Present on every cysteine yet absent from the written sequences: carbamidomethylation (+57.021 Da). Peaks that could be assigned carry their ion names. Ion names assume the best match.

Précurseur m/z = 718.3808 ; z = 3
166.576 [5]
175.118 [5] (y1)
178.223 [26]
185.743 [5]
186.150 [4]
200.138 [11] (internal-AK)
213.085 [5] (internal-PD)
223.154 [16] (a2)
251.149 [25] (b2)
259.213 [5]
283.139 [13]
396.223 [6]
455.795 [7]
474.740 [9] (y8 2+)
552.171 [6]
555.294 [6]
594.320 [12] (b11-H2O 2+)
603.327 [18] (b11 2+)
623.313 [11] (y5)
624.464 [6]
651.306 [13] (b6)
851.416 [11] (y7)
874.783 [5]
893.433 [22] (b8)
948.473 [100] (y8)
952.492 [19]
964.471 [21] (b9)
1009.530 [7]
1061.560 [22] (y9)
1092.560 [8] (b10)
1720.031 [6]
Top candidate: HLGEDVLEAKLPDITEFAR - 99%
Mods: none
Chemical formula: C96H153N25O31
Error: +1.9 ppm
Matched intensity: 71%
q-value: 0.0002
Protein match: Succinate dehydrogenase flavoprotein subunit (sdhA, I7FYK4)
Residues: 317-335
Residues whose order the peaks leave open: H1-L2, G3-V6, L7-E8, D13-I14, T15-A18

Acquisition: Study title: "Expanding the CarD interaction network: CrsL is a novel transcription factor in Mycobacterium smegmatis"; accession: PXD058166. Sample source (organism): Mycolicibacterium smegmatis. The sample: material: cells; genotype: wild type (untagged); time: stationary phase (24 h); medium: Middlebrook 7H9 with 0.2% glycerol and 0.05% Tween 80; extract: anti-FLAG immunoprecipitation eluate. Protein digestion was performed with trypsin. Recorded with HCD fragmentation (instrument: Orbitrap Fusion Lumos).